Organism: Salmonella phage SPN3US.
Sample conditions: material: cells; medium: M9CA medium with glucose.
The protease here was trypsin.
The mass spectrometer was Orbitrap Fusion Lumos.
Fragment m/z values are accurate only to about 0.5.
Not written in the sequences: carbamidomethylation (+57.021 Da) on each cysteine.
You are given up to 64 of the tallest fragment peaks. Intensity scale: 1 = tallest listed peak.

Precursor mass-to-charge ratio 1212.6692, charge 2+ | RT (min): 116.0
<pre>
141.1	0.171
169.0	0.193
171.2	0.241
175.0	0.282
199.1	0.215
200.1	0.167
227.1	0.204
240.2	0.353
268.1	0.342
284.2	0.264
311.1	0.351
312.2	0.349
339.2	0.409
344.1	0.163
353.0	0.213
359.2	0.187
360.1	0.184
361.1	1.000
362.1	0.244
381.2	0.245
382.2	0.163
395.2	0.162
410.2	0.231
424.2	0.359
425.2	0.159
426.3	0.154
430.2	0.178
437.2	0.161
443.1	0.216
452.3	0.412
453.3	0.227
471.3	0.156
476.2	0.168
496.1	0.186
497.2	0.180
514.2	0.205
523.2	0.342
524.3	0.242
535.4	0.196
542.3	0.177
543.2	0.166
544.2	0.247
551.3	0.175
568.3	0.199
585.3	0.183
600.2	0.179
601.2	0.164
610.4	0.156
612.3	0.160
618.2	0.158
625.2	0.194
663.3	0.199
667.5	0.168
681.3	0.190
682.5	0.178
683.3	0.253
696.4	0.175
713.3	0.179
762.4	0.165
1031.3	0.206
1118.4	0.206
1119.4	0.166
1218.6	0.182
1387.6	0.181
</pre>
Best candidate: APAVLATGVGSIAVVSAITQAADWR
Assignment confidence: confident
Modified residues: none
Elemental formula: C108H178N30O33
Monoisotopic mass: 2423.3173 Da
Error: +2.7 ppm
Cleavages seen: 13 of 24
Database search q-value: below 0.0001
Stretches of unproven order: A1-P2, T7-G8, V9-I12, A13-V15, A17-Q20
Ion assignments: 175.0 = y1; 361.1 = y2; 476.2 = y3; 618.2 = y5; 1031.3 = y9; 1118.4 = y10; 1387.6 = y13; 169.0 = b2; 240.2 = b3; 339.2 = b4; 452.3 = b5; 523.2 = b6; 681.3 = b8; 344.1 = y2-NH3; 600.2 = y5-H2O; 663.3 = b8-H2O; 762.4 = b9-H2O; 141.1 = a2; 311.1 = a4; 424.2 = a5; 362.1 = y2 iso1; 1119.4 = y10 iso1